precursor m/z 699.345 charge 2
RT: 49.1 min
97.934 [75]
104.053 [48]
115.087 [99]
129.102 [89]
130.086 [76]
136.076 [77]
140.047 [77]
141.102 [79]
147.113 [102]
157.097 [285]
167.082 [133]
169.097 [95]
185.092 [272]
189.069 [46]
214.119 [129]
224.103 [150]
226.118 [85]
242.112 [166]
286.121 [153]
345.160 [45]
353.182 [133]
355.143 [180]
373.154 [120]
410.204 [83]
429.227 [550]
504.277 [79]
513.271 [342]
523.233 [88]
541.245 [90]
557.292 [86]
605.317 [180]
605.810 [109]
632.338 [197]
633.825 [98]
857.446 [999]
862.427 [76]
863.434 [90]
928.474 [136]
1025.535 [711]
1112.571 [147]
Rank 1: MGPSPAPQGAGSNVK
Assignment confidence: 99%
Modified residues: none
Monoisotopic mass: 1396.6769 Da
Intensity explained: 87%
Cleavages seen: 8 of 14
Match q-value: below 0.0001
Order not shown by the fragments: P5-A6, P7-Q8, G9-A10, G11-V14
Fragment assignments:
  857.446 y9
  1025.535 y11
  429.227 y9++
  513.271 y11++
  157.097 internal PS-CO
  185.092 internal PS
  632.338 y7
  355.143 b4-H2O
  605.317 y13++
  242.112 internal GPS
  286.121 b3
  224.103 internal GPS-H2O
  1112.571 y12
  353.182 internal PSPA
  167.082 internal PS-H2O
  214.119 internal NV
  373.154 b4
  147.113 y1
  633.825 y14++
  169.097 internal PA
  541.245 b6
  129.102 y1-H2O
  523.233 b6-H2O
  226.118 internal PQ
  504.277 y5
  141.102 internal PA-CO
  130.086 y1-NH3
  104.053 imm(M)
  189.069 b2
  345.160 a4

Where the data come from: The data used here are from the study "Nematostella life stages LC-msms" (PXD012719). The sample material stems from Nematostella vectensis. Protein digestion was performed with trypsin. Instrument = Q Exactive; fragmentation = HCD.